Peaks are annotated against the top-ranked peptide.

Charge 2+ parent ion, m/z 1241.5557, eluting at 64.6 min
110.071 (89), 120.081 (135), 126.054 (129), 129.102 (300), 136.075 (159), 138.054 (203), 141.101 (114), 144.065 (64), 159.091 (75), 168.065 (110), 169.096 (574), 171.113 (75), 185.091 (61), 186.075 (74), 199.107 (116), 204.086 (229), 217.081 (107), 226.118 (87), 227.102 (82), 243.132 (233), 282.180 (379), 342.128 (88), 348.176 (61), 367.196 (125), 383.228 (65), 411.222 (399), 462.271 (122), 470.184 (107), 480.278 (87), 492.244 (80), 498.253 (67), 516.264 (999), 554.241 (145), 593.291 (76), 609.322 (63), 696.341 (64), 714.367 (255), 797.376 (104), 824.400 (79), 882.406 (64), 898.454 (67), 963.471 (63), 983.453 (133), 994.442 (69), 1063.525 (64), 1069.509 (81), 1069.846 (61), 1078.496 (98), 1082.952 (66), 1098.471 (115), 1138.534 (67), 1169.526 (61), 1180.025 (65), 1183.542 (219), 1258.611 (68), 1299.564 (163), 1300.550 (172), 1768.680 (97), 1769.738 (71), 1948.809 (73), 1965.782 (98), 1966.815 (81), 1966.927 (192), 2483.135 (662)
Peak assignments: 120.081 -> imm F, 159.091 -> imm W, 217.081 -> b2, 282.180 -> int(PAI), 342.128 -> int(PED), 348.176 -> y3, 367.196 -> int(PTPA), 383.228 -> int(TPAI), 411.222 -> int(PAIE), 470.184 -> int(PEDQ), 480.278 -> int(PTPAI), 492.244 -> b4, 498.253 -> y5-18, 516.264 -> y5, 593.291 -> b5, 609.322 -> int(PTPAIE), 714.367 -> y7, 797.376 -> b7, 824.400 -> y8-18, 983.453 -> b8, 1098.471 -> b9, 1180.025 -> b21-18(2+), 1183.542 -> y11, 1299.564 -> b11, 1948.809 -> b17-18, 1966.815 -> b17
Peptide call: TDKFTGFWDSNPEDQPTPAIES, 0.90
Calculated monoisotopic mass: 2481.0972 Da
Error: -0.1 ppm
Cleavages seen: 10 of 21
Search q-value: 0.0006
Residues the ladder does not order: T1-D2, K3-F4, G6-F7, S10-N11, P12-Q15, P16-T17, P18-A19, I20-S22

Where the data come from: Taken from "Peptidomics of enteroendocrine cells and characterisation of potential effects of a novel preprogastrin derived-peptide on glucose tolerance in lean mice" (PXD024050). Organism of origin: Mus musculus. Digestion: none; peptides measured without protease treatment. The mass spectrometer was Q Exactive.